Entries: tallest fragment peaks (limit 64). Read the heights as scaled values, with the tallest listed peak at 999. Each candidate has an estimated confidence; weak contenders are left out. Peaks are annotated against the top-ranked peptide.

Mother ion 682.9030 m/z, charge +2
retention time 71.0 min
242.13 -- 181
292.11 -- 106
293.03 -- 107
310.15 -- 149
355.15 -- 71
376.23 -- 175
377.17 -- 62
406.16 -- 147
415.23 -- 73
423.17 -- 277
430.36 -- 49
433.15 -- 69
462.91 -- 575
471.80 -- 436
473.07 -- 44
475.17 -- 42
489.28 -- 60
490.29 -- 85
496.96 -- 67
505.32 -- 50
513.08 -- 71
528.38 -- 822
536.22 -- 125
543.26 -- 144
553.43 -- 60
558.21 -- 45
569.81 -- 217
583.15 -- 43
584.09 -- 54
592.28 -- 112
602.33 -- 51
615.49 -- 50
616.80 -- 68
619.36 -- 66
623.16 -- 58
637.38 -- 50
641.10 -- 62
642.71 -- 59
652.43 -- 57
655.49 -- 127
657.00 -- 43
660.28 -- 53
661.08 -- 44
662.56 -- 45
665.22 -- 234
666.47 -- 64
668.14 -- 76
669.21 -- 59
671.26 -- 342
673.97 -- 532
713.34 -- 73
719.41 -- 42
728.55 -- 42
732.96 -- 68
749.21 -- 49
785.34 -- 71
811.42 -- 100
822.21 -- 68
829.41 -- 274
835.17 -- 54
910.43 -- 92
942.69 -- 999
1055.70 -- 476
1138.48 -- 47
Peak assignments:
- y2 +QY, 310.15
- y3 +L, 423.17
- y4 +I, 536.22
- y5 +T, 637.38
- b2 +[+229.1629]-SL, 430.36
- b3 +L, 543.26
- b4 +Q, 671.26
- b5 +G, 728.55
- b6 +T, 829.41
- b7 +I, 942.69
- b8 +L, 1055.70
- y2-H2O, 292.11
- y2-NH3, 293.03
- y3-NH3, 406.16
- y5-H2O, 619.36
- b6-H2O, 811.42
- parent-H2O 2+, 673.97
Candidates: {"[+229.1629]-SLLQGTILQY": "99%"}
Modified residues: a TMT 6/10/11-plex tag on the N-terminus; Chemical formula: C60[13C]4H106N13[15N]O18; Monoisotopic mass: 1363.7914 Da; Share of listed intensity explained: 44%; Bonds covered: 7 of 9; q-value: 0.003; Precursor neutral mass: 1363.791 Da; Specificity: one end was not made by the enzyme; Residues whose order the peaks leave open: S1-L2, Q9-Y10

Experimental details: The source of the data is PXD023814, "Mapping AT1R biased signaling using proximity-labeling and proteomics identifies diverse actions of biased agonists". The sample comes from Homo sapiens. Recorded for this sample: material: cells (streptavidin-enriched proximity-labeled proteins); genotype: doxycycline-inducible AT1R-APEX overexpression; extract: biotin-streptavidin enrichment; method: TMT multiplexed labeling, Orbitrap. Proteins were digested with trypsin. Fragmentation: CID. Low-resolution MS/MS; allow 0.5 m/z on fragment masses.